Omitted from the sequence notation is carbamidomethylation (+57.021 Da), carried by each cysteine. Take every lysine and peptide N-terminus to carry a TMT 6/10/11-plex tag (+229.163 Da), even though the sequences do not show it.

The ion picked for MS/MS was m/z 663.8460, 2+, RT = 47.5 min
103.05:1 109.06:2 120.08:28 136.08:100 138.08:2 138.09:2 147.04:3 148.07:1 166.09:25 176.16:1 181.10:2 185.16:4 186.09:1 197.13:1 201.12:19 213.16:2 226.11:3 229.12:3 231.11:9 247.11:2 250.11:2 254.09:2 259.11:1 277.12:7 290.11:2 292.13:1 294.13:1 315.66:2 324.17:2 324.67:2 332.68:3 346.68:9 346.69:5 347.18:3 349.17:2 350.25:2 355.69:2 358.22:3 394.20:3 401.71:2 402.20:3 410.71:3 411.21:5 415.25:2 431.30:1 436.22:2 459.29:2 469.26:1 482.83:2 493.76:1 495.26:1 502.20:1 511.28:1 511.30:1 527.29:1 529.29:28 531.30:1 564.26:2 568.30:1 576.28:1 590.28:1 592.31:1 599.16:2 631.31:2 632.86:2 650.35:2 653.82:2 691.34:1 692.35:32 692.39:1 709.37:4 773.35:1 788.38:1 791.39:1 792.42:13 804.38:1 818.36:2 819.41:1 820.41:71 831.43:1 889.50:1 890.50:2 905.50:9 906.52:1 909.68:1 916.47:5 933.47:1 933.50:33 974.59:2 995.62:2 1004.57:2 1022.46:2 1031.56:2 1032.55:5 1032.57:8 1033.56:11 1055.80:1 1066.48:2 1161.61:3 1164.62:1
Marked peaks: 166.09 -> y1, 394.20 -> y3, 358.22 -> b1, 415.25 -> b2, 529.29 -> b3, 692.35 -> b4, 820.41 -> b5, 933.50 -> b6, 1032.57 -> b7, 1161.61 -> b8, 148.07 -> y1-H2O, 277.12 -> y2-H2O, 511.28 -> b3-H2O, 916.47 -> b6-NH3, 792.42 -> a5, 905.50 -> a6, 1004.57 -> a7, 185.16 -> int IV-CO, 201.12 -> int VE-CO, 213.16 -> int IV, 229.12 -> int VE, 292.13 -> int YQ, 120.08 -> F immonium, 136.08 -> Y immonium
Possible peptides:
  QGNYQIVEF - 0.99
Modifications: only the fixed ones | Bonds covered: 8 of 8 | Specificity: one end was not made by the enzyme | Residues the ladder does not order: none

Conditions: EVs isolated from culture medium; proteins extracted with an exosome protein kit, reduced with DTT, alkylated with iodoacetamide, trypsin digested, C18 desalted, TMT labelled, HPLC fractionated, LC-MS/MS, MaxQuant. Sample conditions: organism: Haematococcus pluvialis; material: extracellular vesicles from culture medium; treatment: high light (350 µmol/m2/s) and sodium acetate (45 mM) stress; extract: exosome protein extraction kit, tryptic peptides; method: TMT labelling, HPLC fractionation, LC-MS/MS. Digestion protease: trypsin.